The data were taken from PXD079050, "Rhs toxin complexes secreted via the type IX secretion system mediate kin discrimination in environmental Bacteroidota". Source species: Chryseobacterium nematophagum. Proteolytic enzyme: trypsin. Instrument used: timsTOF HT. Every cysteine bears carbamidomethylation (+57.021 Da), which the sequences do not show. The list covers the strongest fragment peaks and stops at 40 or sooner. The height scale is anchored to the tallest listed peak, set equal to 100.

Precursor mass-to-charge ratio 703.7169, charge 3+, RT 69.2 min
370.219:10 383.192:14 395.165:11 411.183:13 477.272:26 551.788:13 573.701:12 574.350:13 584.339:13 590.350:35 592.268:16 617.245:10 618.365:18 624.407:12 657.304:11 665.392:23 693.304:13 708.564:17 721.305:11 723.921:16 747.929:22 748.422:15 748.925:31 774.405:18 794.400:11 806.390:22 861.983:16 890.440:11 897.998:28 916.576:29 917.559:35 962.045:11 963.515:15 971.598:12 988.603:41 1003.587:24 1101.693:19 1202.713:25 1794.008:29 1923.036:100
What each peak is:
477.272,y4
590.350,y5
917.559,y8
988.603,y9
1101.693,y10
1202.713,y11
747.929,y13++
861.983,y15++
1794.008,y16
1923.036,y17
Match: SVEADLYETLATLLLN[Deamidated]SKK
Certainty: more likely than not, 80%
Neutral mass: 2108.129 Da